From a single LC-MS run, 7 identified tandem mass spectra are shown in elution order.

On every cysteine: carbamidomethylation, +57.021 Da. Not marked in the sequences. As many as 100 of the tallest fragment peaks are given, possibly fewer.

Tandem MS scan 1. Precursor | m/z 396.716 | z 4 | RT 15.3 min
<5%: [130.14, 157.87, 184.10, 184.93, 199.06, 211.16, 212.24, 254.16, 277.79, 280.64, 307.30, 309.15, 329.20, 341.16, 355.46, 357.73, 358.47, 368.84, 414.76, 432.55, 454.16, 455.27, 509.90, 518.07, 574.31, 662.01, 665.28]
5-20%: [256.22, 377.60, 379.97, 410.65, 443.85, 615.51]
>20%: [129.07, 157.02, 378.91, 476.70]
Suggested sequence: GVVVVVHGATEHHSR
Certainty: confident, 98%
Formula: C68H110N24O20
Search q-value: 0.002
Stretches of unproven order: G1-V2, V6-T10, E11-R15
Annotated peaks:
| m/z | ion |
|---|---|
| 129.07 | a2 |
| 157.02 | b2 |
| 256.22 | b3 |
| 377.60 | y10+++ |
| 443.85 | y12+++ |
| 454.16 | b5 |
| 455.27 | b5 isotope |
| 476.70 | y13+++ |
| 615.51 | y11++ |
| 665.28 | y5 |

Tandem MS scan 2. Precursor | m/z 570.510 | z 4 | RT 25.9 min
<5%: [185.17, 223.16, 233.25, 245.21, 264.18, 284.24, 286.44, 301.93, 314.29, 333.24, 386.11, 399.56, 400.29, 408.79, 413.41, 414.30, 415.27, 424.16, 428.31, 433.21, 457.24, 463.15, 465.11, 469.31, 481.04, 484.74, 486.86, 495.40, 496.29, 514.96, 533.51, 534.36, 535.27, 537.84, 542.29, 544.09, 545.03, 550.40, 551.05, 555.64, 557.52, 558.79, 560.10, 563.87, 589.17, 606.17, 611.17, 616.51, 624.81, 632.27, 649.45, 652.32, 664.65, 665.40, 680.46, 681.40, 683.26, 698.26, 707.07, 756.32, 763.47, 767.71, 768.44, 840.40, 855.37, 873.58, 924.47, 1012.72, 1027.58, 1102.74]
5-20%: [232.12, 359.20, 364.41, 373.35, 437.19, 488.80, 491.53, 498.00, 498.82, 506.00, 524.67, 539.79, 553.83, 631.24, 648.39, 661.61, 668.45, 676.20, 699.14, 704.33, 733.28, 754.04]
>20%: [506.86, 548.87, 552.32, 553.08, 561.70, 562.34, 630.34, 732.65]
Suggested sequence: LATM(+15.99)TNPAGATTHYHYDADGR
Certainty: confident, 99%
Formula: C96H143N29O34S
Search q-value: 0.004
Stretches of unproven order: L1-A2, T3-M4, T5-N6, G9-A10, T11-D19, G20-R21
Annotated peaks:
| m/z | ion |
|---|---|
| 185.17 | b2 |
| 232.12 | y2 |
| 373.35 | b7++ |
| 433.21 | b4 |
| 630.34 | b6-H2O |
| 631.24 | b6-H2O isotope |
| 648.39 | b6 |
| 649.45 | b6 isotope |
| 668.45 | y11++ |
| 699.14 | y19+++ |
| 732.65 | y13++ |

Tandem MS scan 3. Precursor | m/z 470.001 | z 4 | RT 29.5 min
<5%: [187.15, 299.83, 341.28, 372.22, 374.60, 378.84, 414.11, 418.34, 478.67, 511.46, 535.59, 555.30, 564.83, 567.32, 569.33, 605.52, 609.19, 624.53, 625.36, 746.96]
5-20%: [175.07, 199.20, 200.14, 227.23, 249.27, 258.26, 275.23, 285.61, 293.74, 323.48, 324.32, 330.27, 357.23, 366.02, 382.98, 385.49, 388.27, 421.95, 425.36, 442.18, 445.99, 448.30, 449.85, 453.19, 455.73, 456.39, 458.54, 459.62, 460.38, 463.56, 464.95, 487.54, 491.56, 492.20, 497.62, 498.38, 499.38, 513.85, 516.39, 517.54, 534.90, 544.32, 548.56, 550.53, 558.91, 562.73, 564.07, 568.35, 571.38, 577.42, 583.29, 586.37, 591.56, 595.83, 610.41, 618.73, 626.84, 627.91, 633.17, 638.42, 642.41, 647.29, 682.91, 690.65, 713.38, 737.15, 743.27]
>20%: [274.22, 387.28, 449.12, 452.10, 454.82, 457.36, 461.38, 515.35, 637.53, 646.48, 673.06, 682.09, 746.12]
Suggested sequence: FGGHVVQGHVDGTAQLVR
Certainty: confident, 99%
Formula: C82H129N27O24
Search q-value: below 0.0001
Stretches of unproven order: F1-V5, V6-H9, V10-G12
Annotated peaks:
| m/z | ion |
|---|---|
| 175.07 | y1 |
| 258.26 | y4++ |
| 274.22 | y2 |
| 293.74 | y5++ |
| 387.28 | y3 |
| 388.27 | y3 isotope |
| 460.38 | b9++ |
| 498.38 | b5 or y4-NH3 |
| 515.35 | y4 |
| 516.39 | y4 isotope |
| 586.37 | y5 |
| 595.83 | b12++ |
| 637.53 | b13-H2O++ |
| 646.48 | b13++ |
| 682.09 | b14++ |
| 690.65 | y13++ |
| 746.12 | b15++ |

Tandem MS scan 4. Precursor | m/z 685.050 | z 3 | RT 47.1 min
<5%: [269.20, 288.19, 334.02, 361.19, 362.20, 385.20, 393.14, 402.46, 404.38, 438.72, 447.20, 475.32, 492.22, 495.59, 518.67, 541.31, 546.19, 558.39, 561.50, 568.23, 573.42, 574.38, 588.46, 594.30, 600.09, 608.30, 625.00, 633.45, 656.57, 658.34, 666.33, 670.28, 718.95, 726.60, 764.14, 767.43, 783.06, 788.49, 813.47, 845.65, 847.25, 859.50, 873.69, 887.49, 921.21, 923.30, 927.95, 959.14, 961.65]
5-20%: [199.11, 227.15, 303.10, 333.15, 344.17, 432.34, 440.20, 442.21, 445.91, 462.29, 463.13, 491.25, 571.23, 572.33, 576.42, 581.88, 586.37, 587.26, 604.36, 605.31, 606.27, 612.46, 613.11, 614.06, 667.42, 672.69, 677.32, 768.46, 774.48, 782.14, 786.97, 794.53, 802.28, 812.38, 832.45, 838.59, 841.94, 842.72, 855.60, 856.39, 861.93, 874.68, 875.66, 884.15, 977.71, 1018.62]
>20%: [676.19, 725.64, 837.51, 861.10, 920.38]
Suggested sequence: TLEFIPPAKPILGEDERK
Certainty: confident, 99%
Formula: C94H153N23O28
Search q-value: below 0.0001
Stretches of unproven order: T1-L2, P6-G13, E14-D15, R17-K18
Annotated peaks:
| m/z | ion |
|---|---|
| 303.10 | y2 |
| 344.17 | b3 |
| 432.34 | y3 |
| 491.25 | b4 |
| 492.22 | b4 isotope |
| 576.42 | a5 |
| 586.37 | b5-H2O |
| 587.26 | b5-H2O isotope |
| 604.36 | b5 or b11++ |
| 676.19 | y5 |
| 677.32 | y5 isotope |
| 725.64 | y13++ |
| 782.14 | y14++ |
| 855.60 | y15++ |
| 920.38 | y16++ |

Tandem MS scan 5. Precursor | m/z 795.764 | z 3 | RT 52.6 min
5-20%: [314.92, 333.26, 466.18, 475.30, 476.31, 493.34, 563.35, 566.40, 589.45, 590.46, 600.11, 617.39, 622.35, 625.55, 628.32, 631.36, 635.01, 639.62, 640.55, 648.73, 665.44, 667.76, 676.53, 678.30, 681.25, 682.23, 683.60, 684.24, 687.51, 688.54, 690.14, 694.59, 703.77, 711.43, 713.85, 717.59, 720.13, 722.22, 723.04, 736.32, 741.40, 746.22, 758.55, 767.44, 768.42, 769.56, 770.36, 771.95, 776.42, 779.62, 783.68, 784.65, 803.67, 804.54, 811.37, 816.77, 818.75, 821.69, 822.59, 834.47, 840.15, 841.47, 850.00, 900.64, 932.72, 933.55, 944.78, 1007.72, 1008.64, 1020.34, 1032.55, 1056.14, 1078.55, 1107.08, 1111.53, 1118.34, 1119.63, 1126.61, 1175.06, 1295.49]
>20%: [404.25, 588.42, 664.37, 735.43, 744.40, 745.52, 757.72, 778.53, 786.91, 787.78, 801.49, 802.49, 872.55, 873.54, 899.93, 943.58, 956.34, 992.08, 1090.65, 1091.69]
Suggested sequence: AIHDGKPVYTNVFAAGGVIAGATR
Certainty: confident, 99%
Formula: C107H169N31O31
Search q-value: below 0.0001
Stretches of unproven order: A1-H3, D4-K6, P7-V12, A22-R24
Annotated peaks:
| m/z | ion |
|---|---|
| 404.25 | y4 |
| 475.30 | y5 |
| 588.42 | y6 |
| 589.45 | y6 isotope |
| 622.35 | b6 |
| 687.51 | y7 |
| 722.22 | b13++ |
| 744.40 | y8 |
| 745.52 | y8 isotope |
| 757.72 | b14++ |
| 801.49 | y9 |
| 802.49 | y9 isotope |
| 821.69 | b16++ |
| 850.00 | b17++ |
| 872.55 | y10 |
| 943.58 | y11 |
| 944.78 | y11 isotope |
| 956.34 | b19++ |
| 1020.34 | b21++ |
| 1032.55 | y21++ |
| 1090.65 | y12 |
| 1091.69 | y12 isotope |

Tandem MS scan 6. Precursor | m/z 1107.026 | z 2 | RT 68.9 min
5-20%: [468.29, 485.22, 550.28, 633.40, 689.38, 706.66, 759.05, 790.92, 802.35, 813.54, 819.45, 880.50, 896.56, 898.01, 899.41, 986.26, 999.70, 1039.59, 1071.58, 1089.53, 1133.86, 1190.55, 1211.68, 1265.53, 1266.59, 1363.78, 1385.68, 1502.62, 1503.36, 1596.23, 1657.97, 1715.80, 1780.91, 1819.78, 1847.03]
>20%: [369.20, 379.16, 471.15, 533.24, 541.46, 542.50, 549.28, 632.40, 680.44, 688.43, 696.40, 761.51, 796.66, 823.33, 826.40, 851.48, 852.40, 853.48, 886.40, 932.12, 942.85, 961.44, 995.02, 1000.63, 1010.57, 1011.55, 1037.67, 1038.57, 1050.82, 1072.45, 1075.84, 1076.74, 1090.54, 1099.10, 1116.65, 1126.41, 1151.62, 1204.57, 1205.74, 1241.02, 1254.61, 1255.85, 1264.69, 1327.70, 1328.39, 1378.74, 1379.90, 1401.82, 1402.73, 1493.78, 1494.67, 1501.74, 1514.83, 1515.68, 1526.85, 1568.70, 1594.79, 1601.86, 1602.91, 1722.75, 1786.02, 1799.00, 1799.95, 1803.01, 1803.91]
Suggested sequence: NTTVGFTDLNLWYFGDHGR
Certainty: fairly confident, 90%
Formula: C101H141N27O30
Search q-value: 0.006
Stretches of unproven order: N1-T2, T3-L9, N10-L11, G15-D16, H17-R19
Annotated peaks:
| m/z | ion |
|---|---|
| 369.20 | y3 |
| 541.46 | y5 |
| 688.43 | y6 |
| 689.38 | y6 isotope |
| 819.45 | b8-NH3 |
| 851.48 | y7 |
| 999.70 | y17++ |
| 1037.67 | y8 |
| 1264.69 | y10 |
| 1265.53 | y10 isotope |
| 1780.91 | y15-NH3 |

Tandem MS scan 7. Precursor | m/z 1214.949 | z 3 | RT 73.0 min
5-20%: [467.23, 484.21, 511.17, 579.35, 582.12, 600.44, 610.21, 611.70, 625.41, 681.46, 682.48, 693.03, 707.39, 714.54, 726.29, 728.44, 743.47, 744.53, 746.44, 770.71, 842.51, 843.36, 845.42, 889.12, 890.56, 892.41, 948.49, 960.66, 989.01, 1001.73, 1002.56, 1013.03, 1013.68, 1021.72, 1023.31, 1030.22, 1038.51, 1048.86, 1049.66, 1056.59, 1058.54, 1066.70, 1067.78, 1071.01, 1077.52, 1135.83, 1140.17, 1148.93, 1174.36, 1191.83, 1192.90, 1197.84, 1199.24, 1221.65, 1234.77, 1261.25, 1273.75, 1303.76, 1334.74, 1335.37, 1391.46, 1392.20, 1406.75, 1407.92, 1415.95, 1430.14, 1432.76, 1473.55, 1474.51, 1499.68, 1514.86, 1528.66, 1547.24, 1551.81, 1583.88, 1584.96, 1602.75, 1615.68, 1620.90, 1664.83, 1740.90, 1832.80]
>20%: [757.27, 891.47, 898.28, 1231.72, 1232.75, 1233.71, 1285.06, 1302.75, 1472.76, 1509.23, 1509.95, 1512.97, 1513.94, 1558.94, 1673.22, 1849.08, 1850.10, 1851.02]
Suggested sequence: VTVNDVAYDVDVDVDKTPNAPLAPIMFGGGSGPALK
Certainty: fairly confident, 90%
Formula: C162H256N40O53S
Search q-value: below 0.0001
Stretches of unproven order: V1-A7, D9-D15, P18-N19, P24-M26, G28-K36
Annotated peaks:
| m/z | ion |
|---|---|
| 600.44 | a6 |
| 681.46 | b7-H2O |
| 743.47 | y9 |
| 757.27 | y16++ |
| 845.42 | b8-NH3 |
| 890.56 | y10 |
| 898.28 | y19++ |
| 948.49 | y20++ |
| 1013.03 | y21++ |
| 1021.72 | y11 or b19-H2O++ |
| 1058.54 | b10-H2O |
| 1197.84 | b23-H2O++ |
| 1231.72 | y13 |
| 1232.75 | y13 isotope |
| 1273.75 | b12-NH3 |
| 1302.75 | y14 |
| 1303.76 | y14 isotope |
| 1391.46 | y28++ |
| 1415.95 | y15 |
| 1472.76 | y29++ |
| 1512.97 | y16 |
| 1583.88 | y17 |
| 1584.96 | y17 isotope |
| 1602.75 | b15-NH3 |
| 1849.08 | b17 |
| 1850.10 | b17 isotope |

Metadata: This one is from Cutibacterium granulosum DSM 20700. Proteolytic enzyme: trypsin. Instrument used: Orbitrap Fusion Lumos. Fragmentation used: CID. Expect fragment mass errors of up to 0.5 m/z.